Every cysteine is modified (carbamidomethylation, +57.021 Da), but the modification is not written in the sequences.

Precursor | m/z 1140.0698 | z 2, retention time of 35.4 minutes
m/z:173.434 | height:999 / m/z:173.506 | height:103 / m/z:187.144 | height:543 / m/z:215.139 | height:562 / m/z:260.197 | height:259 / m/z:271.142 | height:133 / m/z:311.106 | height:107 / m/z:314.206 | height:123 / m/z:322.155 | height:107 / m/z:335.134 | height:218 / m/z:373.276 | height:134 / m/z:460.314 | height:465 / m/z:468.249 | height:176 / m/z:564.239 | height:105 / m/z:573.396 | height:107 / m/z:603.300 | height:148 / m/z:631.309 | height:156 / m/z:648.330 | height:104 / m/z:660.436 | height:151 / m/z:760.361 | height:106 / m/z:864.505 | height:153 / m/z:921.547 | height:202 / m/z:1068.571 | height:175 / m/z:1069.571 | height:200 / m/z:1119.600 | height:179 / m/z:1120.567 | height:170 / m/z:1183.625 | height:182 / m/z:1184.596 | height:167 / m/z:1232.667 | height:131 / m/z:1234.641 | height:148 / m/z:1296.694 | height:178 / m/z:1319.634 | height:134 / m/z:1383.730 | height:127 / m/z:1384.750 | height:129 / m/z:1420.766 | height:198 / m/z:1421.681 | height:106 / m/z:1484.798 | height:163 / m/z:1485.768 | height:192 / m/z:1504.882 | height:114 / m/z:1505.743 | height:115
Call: TLVGNYM(+15.99)TSLDM(+15.99)GGFSISLLK [secure, 99%]
Modifications: oxidation on M7 and oxidation on M12
Molecular formula: C100H163N23O33S2
Mass error: +1.1 ppm
From protein: phosphoenolpyruvate--glycerone phosphotransferase (dhaK, D5RCT7)
Stretches of unproven order: T1-L2, G4-Y6, M7-T8, G14-F15, L20-K21
Matched peaks: b2 215.139, a2 187.144, y4 460.314, y2 260.197, int(GNY) 335.134, y9 921.547, y10 13C 1069.571, y14-64 1420.766, y11 1183.625, y11-64 1119.600, y12 1296.694, b5-17 468.249, y10 1068.571, b6-17 631.309, y8 864.505, y6 660.436, y3 373.276, int(VGN) 271.142, y13 1383.730, b3 314.206, y5 573.396, int(YM(+15.99)) 311.106, b6 648.330

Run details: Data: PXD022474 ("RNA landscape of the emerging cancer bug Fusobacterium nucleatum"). Sample: Fusobacterium nucleatum subsp. nucleatum ATCC 23726. Experimental condition: strain: ATCC 23726. Proteolytic enzyme: trypsin. Spectra were recorded on Orbitrap Fusion using HCD fragmentation.